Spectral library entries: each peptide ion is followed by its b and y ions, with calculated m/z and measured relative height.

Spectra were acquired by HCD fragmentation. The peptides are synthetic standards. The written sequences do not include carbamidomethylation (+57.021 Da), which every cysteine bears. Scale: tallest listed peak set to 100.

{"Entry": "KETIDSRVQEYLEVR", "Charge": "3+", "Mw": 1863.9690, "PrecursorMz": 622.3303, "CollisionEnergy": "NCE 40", "ions": [[175.1190, 43, "y1"], [202.1186, 1, "y3(2+)"], [258.1448, 8, "b2"], [274.1874, 81, "y2"], [340.1923, 1, "y5(2+)"], [359.1925, 2, "b3"], [403.2299, 6, "y3"], [415.7220, 1, "b7(2+)"], [472.2766, 1, "b4"], [516.3140, 6, "y4"], [529.2855, 1, "b9(2+)"], [587.3035, 2, "b5"], [593.8068, 1, "b10(2+)"], [596.3276, 2, "y9(2+)"], [639.8437, 100, "y10(2+)"], [675.3384, 1, "b11(2+)"], [679.3774, 15, "y5"], [697.3572, 14, "y11(2+)"], [753.8992, 10, "y12(2+)"], [796.4017, 1, "b13(2+)"], [804.4230, 45, "y13(2+)"], [808.4199, 9, "y6"], [868.9443, 33, "y14(2+)"], [936.4785, 12, "y7"], [1035.5470, 11, "y8"]]}

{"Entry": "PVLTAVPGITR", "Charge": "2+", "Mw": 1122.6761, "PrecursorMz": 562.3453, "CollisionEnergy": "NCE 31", "ions": [[175.1190, 10, "y1"], [197.1284, 87, "b2"], [272.1661, 4, "y5(2+)"], [310.2125, 28, "b3"], [411.2602, 9, "b4"], [464.2847, 11, "y9(2+)"], [482.2973, 12, "b5"], [543.3250, 68, "y5"], [581.3657, 7, "b6"], [642.3933, 24, "y6"], [713.4304, 35, "y7"], [814.4781, 71, "y8"], [927.5622, 100, "y9"], [1026.6306, 11, "y10"]]}

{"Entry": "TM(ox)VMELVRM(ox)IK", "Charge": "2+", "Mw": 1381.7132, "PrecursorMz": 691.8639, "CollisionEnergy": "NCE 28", "ions": [[147.1128, 55, "y1"], [249.0903, 100, "b2"], [260.1969, 34, "y2"], [348.1588, 51, "b3"], [562.2690, 39, "b9(2+)"], [563.3334, 22, "y4"], [567.8223, 32, "y9(2+)"], [904.5284, 39, "y7"], [1035.5690, 57, "y8"], [1134.6373, 70, "y9"]]}

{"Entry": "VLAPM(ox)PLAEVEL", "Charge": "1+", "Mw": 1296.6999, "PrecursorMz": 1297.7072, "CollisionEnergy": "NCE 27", "ions": [[528.2850, 15, "b5"], [625.3378, 7, "b6"], [738.4219, 23, "b7"], [770.4294, 71, "y7"], [809.4590, 31, "b8"], [938.5016, 34, "b9"], [1014.5176, 100, "y9"], [1037.5699, 38, "b10"], [1085.5547, 26, "y10"], [1166.6125, 19, "b11"]]}

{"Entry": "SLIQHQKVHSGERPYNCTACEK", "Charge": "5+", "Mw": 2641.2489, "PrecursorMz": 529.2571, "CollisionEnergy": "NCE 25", "ions": [[147.1128, 12, "y1"], [201.1234, 100, "b2"], [254.1152, 6, "y4(2+)"], [276.1554, 4, "y2"], [304.6391, 5, "y5(2+)"], [384.6544, 9, "y6(2+)"], [436.1860, 34, "y3"], [507.2232, 85, "y4"], [536.3065, 14, "b9(2+)"], [570.2437, 8, "y14(3+)"], [608.2708, 34, "y5"], [625.6589, 59, "b16(3+)"], [645.9648, 11, "y16(3+)"], [679.0024, 30, "b17(3+)"], [688.6511, 19, "y17(3+)"], [734.3373, 67, "y18(3+)"], [742.8165, 13, "y12(2+)"], [777.0236, 6, "y19(3+)"], [786.3325, 17, "y13(2+)"]]}

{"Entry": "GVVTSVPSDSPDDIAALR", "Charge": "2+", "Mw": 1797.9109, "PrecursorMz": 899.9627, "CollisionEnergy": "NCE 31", "ions": [[157.0972, 4, "b2"], [175.1190, 6, "y1"], [256.1656, 9, "b3"], [357.2133, 4, "b4"], [444.2453, 7, "b5"], [543.3137, 5, "b6"], [628.8095, 11, "y12(2+)"], [658.3882, 4, "y6"], [870.4680, 5, "y8"], [957.5000, 13, "y9"], [1256.6117, 100, "y12"], [1355.6802, 5, "y13"], [1442.7122, 3, "y14"]]}

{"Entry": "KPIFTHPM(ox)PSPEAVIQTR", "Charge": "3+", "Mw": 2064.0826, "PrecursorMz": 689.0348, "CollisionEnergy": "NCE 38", "ions": [[175.1190, 18, "y1"], [226.1550, 8, "b2"], [276.1666, 5, "y2"], [339.2391, 6, "b3"], [362.7107, 6, "b6(2+)"], [404.2252, 8, "y3"], [411.2371, 5, "b7(2+)"], [457.2587, 19, "y8(2+)"], [484.7548, 6, "b8(2+)"], [486.3075, 1, "b4"], [517.3093, 18, "y4"], [549.3011, 1, "y10(2+)"], [587.3552, 5, "b5"], [616.3777, 13, "y5"], [622.8188, 2, "y11(2+)"], [671.3452, 4, "y12(2+)"], [687.4148, 41, "y6"], [724.4141, 30, "b6"], [739.8746, 2, "y13(2+)"], [816.4574, 16, "y7"], [863.9327, 3, "y15(2+)"], [913.5101, 86, "y8"], [968.5023, 3, "b8"], [969.0011, 7, "y17(2+)"], [1000.5422, 14, "y9"], [1097.5950, 100, "y10"], [1341.6831, 11, "y12"]]}

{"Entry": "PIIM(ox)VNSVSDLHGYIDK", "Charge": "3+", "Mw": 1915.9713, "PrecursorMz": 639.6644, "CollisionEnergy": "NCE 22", "ions": [[147.1128, 19, "y1"], [211.1441, 49, "b2"], [262.1397, 7, "y2"], [324.2282, 14, "b3"], [366.6874, 12, "y6(2+)"], [375.2238, 4, "y3"], [423.2294, 32, "y7(2+)"], [471.2636, 16, "b4"], [524.2589, 11, "y9(2+)"], [538.2871, 6, "y4"], [570.3320, 8, "b5"], [573.7931, 3, "y10(2+)"], [595.3086, 22, "y5"], [661.8423, 19, "b12(2+)"], [674.3306, 11, "y12(2+)"], [684.3749, 4, "b6"], [690.3530, 4, "b13(2+)"], [723.8648, 18, "y13(2+)"], [732.3675, 16, "y6"], [771.4069, 12, "b7"], [797.3825, 32, "y14(2+)"], [828.4267, 19, "b15(2+)"], [845.4516, 10, "y7"], [853.9246, 100, "y15(2+)"], [885.9402, 23, "b16(2+)"], [910.4666, 12, "y16(2+)"], [960.4785, 6, "y8"], [1047.5105, 16, "y9"]]}

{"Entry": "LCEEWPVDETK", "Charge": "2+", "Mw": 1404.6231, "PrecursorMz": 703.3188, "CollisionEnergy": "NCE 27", "ions": [[147.1128, 5, "y1"], [248.1605, 7, "y2"], [274.1220, 47, "b2"], [377.2031, 5, "y3"], [403.1646, 14, "b3"], [492.2300, 10, "y4"], [532.2072, 18, "b4"], [591.2985, 4, "y5"], [646.7768, 24, "y10(2+)"], [688.3512, 100, "y6"], [718.2865, 14, "b5"], [874.4305, 45, "y7"], [1003.4731, 25, "y8"], [1132.5157, 67, "y9"], [1292.5464, 7, "y10"]]}